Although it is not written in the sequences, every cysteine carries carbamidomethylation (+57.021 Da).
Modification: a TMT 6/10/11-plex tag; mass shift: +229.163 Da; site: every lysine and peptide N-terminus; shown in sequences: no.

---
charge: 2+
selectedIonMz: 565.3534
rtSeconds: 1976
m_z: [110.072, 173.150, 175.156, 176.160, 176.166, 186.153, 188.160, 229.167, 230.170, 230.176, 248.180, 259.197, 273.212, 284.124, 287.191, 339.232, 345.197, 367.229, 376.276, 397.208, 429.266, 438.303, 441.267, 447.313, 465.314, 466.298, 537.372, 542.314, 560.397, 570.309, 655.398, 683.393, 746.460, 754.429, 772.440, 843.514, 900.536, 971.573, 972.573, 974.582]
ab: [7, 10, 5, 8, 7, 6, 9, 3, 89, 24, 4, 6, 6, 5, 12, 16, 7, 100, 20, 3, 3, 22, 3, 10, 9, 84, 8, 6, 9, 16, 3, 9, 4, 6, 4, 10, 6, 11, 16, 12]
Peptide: GPGELAK [secure]
Modifications: only the fixed ones | Molecular formula: C45[13C]8H90N10[15N]2O14 | Theoretical neutral mass: 1128.6909 Da | Error: +1.2 ppm | Matched intensity: 34% | Cleavages seen: 6 of 6 | Protein: Endonuclease G, mitochondrial (ENDOG, Q14249) | Protein positions: 60-66 | Organism: Homo sapiens | Stretches of unproven order: none
What each peak is: tag ion at 230.170; y1 at 376.276; b4 at 570.309; b1 at 287.191; y2 at 447.313; y6 at 843.514; y3 at 560.397; b5 at 683.393; b6 at 754.429; a1 at 259.197; a4 at 542.314; y5 at 746.460; b3 at 441.267; a5 at 655.398

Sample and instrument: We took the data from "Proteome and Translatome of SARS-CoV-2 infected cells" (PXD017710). Sample organism: Homo sapiens. The sample: run type: fraction series; material: cells; fraction: 4. Protein digestion was performed with trypsin. The peptide ions were fragmented by HCD; the mass spectrometer was Q Exactive HF.